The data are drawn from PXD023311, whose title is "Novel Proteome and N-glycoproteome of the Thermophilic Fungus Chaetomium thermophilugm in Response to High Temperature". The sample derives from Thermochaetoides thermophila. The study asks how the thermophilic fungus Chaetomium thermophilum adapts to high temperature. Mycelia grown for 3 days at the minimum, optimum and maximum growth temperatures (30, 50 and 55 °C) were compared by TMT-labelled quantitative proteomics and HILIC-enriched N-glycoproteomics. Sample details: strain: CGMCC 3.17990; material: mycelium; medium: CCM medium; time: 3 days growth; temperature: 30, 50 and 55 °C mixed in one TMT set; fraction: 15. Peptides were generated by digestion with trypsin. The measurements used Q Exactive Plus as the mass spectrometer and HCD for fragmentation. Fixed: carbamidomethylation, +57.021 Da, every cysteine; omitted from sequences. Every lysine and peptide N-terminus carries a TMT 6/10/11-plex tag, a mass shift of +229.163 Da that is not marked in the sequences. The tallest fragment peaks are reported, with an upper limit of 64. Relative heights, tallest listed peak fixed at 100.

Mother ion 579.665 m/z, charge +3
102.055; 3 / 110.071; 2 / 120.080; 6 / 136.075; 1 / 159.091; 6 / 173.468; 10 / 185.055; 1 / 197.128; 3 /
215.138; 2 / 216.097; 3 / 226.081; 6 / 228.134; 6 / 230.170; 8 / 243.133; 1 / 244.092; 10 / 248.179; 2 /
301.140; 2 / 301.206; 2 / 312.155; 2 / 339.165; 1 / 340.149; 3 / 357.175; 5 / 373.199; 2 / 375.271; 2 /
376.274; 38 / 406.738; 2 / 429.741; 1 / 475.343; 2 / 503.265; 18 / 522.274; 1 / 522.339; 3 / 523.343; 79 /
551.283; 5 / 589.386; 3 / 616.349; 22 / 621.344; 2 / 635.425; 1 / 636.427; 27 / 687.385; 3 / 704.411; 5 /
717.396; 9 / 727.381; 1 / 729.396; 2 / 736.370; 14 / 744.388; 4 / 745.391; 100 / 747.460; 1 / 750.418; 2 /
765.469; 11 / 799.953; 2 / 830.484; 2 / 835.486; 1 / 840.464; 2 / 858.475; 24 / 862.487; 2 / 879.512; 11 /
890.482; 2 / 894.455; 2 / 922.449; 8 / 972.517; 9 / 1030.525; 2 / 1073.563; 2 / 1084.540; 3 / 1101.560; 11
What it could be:
- ASDLEINELFK | 99%
Modified residues: only the fixed ones
Chemical formula: C73[13C]8H131N15[15N]2O24
Calculated mass: 1735.9762 Da
Share of listed intensity explained: 81%
Backbone bonds with an ion: 9 of 10
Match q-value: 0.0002
Source protein: 26S proteasome regulatory subunit-like protein (CTHT_0005020, G0RY12)
Species: Chaetomium thermophilum
Residues the ladder does not order: S2-D3
Fragment annotation:
y1+ 376.274
y2+ 523.343
y3+ 636.427
y4+ 765.469
y5+ 879.512
b1+ 301.206
b3+ 503.265
b4+ 616.349
b5+ 745.391
b6+ 858.475
b7+ 972.517
b8+ 1101.560
y4-H2O+ 747.460
y5-NH3+ 862.487
b5-H2O+ 727.381
b6-H2O+ 840.464
b8-NH3+ 1084.540
a5+ 717.396
a6+ 830.484
a8+ 1073.563
int. LE-CO 215.138
int. NE-CO 216.097
int. NE-H2O 226.081
int. IN 228.134
int. LE 243.133
int. NE 244.092
int. EIN-H2O 339.165
int. EIN 357.175
Imm-E 102.055
Imm-F 120.080
cleaved tag 230.170